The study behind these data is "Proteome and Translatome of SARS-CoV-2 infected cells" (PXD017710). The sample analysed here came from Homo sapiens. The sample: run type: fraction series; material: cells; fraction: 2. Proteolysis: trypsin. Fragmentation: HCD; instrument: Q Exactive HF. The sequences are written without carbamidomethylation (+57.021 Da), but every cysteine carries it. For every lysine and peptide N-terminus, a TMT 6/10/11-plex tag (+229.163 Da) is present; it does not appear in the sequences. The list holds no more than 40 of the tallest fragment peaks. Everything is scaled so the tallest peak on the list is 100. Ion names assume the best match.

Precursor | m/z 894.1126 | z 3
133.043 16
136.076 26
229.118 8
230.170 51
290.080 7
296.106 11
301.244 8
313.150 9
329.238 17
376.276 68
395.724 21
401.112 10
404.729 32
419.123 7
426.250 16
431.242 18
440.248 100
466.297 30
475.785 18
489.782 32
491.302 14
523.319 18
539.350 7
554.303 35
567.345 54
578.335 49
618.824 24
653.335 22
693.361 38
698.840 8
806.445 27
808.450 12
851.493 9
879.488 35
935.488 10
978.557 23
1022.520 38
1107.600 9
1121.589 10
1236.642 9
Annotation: 440.25 is b(7)²⁺ | 376.28 is y(1) | 567.35 is b(3) | 230.17 is intact tag | 578.34 is y(3) | 693.36 is y(4) | 1022.52 is y(7) | 554.30 is b(9)²⁺ | 879.49 is b(7) | 489.78 is b(8)²⁺ | 404.73 is b(6)²⁺ | 466.30 is b(2) | 806.45 is y(5) | 136.08 is Y immonium | 618.82 is b(10)²⁺ | 978.56 is b(8) | 395.72 is b(6)-H2O²⁺ | 431.24 is b(7)-H2O²⁺ | 329.24 is b(1) | 133.04 is C(cam) immonium | 491.30 is y(2) | 808.45 is b(6) | 935.49 is y(6) | 1121.59 is y(8) | 401.11 is internal EEC-H2O | 313.15 is internal PSGA | 1236.64 is b(10) | 851.49 is a(7) | 1107.60 is b(9) | 301.24 is a(1) | 229.12 is internal VE | 698.84 is b(11)²⁺ | 419.12 is internal EEC | 290.08 is internal EC | 539.35 is a(3)
Potential peptides: {"VHTPSGAVEECYVSELDSDK": "99%"}
PTMs: only the fixed ones; Molecular formula: C109[13C]8H184N26[15N]2O41S; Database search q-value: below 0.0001; Protein match: Filamin-C (FLNC, Q14315); Location: 2444-2463; Protein's organism: Homo sapiens; Order taken from the database: P4-G6